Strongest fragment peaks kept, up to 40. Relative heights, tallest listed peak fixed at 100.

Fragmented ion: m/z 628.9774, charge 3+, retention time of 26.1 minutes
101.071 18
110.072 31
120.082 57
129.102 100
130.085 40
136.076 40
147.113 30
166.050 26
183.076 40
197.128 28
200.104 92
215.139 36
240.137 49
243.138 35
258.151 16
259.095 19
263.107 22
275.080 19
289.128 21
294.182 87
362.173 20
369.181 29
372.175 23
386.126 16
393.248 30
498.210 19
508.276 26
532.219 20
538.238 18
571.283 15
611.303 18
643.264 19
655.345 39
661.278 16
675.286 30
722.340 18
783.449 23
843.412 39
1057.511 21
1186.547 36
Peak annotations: 147.113 = y1 +K, 294.182 = y2 +F, 393.248 = y3 +V, 197.128 = y3²⁺, 508.276 = y4 +D, 655.345 = y5 +F, 783.449 = y6 +K, 1057.511 = y8 +NC(cam), 1186.547 = y9 +E, 722.340 = y11²⁺ +EK, 843.412 = y13²⁺ +LE, 200.104 = b2 +AQ, 129.102 = y1-H2O, 130.085 = y1-NH3, 183.076 = b2-NH3, 275.080 = internal NC(cam), 362.173 = internal FDV, 372.175 = internal LEE, 532.219 = internal KENC(cam), 101.071 = imm. Q, 120.082 = imm. F
Interpretation: AQLEEKENC(cam)KFDVFK
Reliability: 99%
Other candidates: none
Modified residues: carbamidomethylation on C9
Mass error: +0.9 ppm
Cleavages seen: 10 of 14
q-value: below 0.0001
Order taken from the database: A1-Q2, L3-E4, E5-K6, N8-C9

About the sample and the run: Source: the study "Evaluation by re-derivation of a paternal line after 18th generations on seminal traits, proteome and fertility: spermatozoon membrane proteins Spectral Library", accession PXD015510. The material is from Oryctolagus cuniculus cuniculus. Sample conditions: strain: paternal line R; material: spermatozoa. The proteins had been digested by trypsin. The mass spectrometer was TripleTOF 5600.